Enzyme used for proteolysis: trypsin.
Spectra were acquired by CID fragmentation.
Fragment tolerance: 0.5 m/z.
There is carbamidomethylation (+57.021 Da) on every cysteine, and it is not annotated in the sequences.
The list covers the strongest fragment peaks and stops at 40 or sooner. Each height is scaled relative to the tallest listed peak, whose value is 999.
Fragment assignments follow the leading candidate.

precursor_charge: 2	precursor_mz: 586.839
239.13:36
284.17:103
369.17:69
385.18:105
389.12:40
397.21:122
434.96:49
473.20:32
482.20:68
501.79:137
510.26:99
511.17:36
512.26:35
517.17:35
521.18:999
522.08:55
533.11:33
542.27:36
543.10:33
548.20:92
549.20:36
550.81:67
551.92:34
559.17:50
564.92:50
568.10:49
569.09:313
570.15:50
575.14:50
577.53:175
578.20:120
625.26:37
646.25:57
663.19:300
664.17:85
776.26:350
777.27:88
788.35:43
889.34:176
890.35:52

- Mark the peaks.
  y3 +PLR: 385.18
y4 +M[Dioxidation]: 548.20
y5 +D: 663.19
y6 +L: 776.26
y7 +L: 889.34
y8 2+ +L: 501.79
b3 +IGL: 284.17
b4 +L: 397.21
b5 +L: 510.26
b6 +D: 625.26
b7 +M[Dioxidation]: 788.35
y5-NH3: 646.25
y9-H2O 2+: 521.18
a4: 369.17
precursor-H2O 2+: 577.53
b5 isotope: 511.17
y4 isotope: 549.20
y5 isotope: 664.17
y6 isotope: 777.27
y7 isotope: 890.35

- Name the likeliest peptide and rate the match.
  IGLLLDM[Dioxidation]PLR [90%]

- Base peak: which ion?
  m/z 521.18 is assigned as y9-H2O 2+, that is, the last 9 residues (GLLLDMPLR), charge 2+ after loss of water.

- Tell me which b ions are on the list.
  b3, b4, b5, b6 and b7.

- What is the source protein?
  DNA-directed RNA polymerase subunit beta' (rpoC, P0A8T8), residues 124 to 133.